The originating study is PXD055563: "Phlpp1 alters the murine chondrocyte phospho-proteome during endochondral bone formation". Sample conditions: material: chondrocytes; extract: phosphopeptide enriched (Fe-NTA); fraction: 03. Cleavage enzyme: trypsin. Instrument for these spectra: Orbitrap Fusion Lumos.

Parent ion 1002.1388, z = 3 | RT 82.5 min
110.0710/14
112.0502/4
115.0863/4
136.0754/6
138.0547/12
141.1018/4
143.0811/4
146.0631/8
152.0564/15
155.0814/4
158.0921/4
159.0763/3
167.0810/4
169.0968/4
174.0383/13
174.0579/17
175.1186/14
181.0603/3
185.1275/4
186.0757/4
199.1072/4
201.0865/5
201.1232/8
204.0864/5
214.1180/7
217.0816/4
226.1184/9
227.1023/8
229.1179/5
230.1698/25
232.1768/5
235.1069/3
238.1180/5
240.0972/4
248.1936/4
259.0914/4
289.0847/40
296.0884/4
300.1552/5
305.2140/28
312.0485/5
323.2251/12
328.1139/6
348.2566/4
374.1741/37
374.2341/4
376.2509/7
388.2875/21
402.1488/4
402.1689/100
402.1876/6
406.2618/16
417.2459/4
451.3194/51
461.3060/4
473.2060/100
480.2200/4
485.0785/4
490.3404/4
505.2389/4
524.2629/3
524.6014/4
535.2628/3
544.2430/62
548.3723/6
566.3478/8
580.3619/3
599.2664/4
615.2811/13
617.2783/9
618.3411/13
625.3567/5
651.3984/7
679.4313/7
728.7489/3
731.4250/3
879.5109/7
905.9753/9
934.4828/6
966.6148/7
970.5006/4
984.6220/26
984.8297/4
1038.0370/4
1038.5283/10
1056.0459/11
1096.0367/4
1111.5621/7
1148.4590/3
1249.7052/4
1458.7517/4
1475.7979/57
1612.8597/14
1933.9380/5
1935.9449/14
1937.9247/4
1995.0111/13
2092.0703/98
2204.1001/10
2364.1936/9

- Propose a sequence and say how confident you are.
  [+42.0106]-MDLAAAAEPGAGS[+79.9663]QHPEVRDEVAEK[+304.2071] (firm)

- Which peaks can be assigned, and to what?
  immonium H: 110.0710
int(AA-CO): 115.0863
int(AA): 143.0811
a1: 146.0631
int(PG): 155.0814
b1: 174.0579
int(LA): 185.1275
int(EP-CO): 199.1072
int(AE): 201.0865
int(DL-CO): 201.1232
int(AAA): 214.1180
int(PGA): 226.1184
int(EP): 227.1023
int(DL): 229.1179
b2: 289.0847
int(DLA): 300.1552
tag ion: 305.2140
a3: 374.1741
b3: 402.1689
y1: 451.3194
b4: 473.2060
b5: 544.2430
y2: 580.3619
b6: 615.2811
y8²⁺: 625.3567
y3: 651.3984
y5: 879.5109
y8: 1249.7052
y10: 1475.7979
y11: 1612.8597
y16-H3PO4: 1995.0111
y17-H3PO4: 2092.0703

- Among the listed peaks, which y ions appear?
  y1, y2, y3, y5, y8, y10 and y11.